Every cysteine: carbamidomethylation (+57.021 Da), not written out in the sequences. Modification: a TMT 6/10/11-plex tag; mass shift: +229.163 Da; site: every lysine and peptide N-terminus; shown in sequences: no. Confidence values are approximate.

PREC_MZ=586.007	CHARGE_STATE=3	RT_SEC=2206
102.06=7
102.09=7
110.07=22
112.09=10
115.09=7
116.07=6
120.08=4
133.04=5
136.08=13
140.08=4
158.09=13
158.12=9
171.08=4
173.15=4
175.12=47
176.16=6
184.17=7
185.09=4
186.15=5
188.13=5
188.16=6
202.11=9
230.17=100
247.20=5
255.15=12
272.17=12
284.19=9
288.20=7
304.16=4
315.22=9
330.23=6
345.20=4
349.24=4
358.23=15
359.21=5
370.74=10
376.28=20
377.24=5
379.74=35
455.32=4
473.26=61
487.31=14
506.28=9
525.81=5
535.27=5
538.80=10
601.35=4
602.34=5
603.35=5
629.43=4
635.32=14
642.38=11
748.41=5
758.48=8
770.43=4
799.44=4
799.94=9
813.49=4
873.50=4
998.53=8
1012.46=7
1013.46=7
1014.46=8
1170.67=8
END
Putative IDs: {"QDLPSLDEKPR": "99%"}
Modified residues: only the fixed ones | Formula: C71[13C]8H132N18[15N]2O24 | Calculated mass: 1754.9932 Da | Share of listed intensity explained: 56% | Backbone bonds with an ion: 9 of 10 | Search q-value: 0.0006 | Species: Mus musculus
Peak labels: imm. E = 102.06, imm. R-NH3 = 112.09, y1-NH3 = 158.09, y1 = 175.12, tag ion = 230.17, y2-NH3 = 255.15, y2 = 272.17, y3++ = 315.22, a1 = 330.23, b1 = 358.23, y4-H2O++ = 370.74, y4++ = 379.74, b2 = 473.26, int(DEK) = 602.34, y3 = 629.43, y9++ = 642.38, y4 = 758.48, b5 = 770.43, y5 = 873.50, b7 = 998.53, y8 = 1170.67

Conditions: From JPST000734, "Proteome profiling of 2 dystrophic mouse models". Species of origin: Mus musculus. Conditions of this sample: strain: C57BL/6 background; material: tibialis anterior muscle; health: mixed: healthy and Duchenne muscular dystrophy models; time: 16 weeks of age; multiplexed genotypes: wild type, mdx, mdx52 (3 mice each); fraction: IEF fraction 46. The enzyme used for digestion was trypsin. Note that the data were acquired on Q Exactive with HCD fragmentation.